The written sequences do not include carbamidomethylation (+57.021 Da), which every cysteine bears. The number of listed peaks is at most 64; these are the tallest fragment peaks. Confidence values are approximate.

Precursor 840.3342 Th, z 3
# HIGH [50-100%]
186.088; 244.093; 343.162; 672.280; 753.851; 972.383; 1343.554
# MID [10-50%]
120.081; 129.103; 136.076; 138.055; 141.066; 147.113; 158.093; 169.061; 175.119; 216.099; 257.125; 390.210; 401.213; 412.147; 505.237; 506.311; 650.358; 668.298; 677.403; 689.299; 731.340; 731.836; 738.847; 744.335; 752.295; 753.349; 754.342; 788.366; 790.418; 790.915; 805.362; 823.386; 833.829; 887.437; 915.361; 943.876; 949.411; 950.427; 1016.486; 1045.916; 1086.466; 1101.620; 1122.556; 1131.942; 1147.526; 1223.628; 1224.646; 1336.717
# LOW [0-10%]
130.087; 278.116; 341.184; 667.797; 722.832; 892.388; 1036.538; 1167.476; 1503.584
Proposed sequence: ANAGDFGGYYCPCHGSHYDASGR [near certain]
Modified residues: only the fixed ones | Theoretical neutral mass: 2517.9815 Da | Precursor mass error: -0.3 ppm | Intensity explained: 50%
Ion assignments:
mz,ion
175.119,y1
390.210,y4
505.237,y5
668.298,y6
805.362,y7
892.388,y8
949.411,y9
1086.466,y10
1343.554,y12
672.280,y12++
1503.584,y13
752.295,y13++
833.829,y14++
915.361,y15++
943.876,y16++
972.383,y17++
1045.916,y18++
1131.942,y20++
186.088,b2
257.125,b3
169.061,b2-NH3
412.147,b5-NH3
158.093,a2
216.099,internal ASG
244.093,internal AGD
278.116,internal GGY
120.081,immonium F
136.076,immonium Y

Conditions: The sample was prepared from Homo sapiens. Tandem mass spectra were obtained by HCD.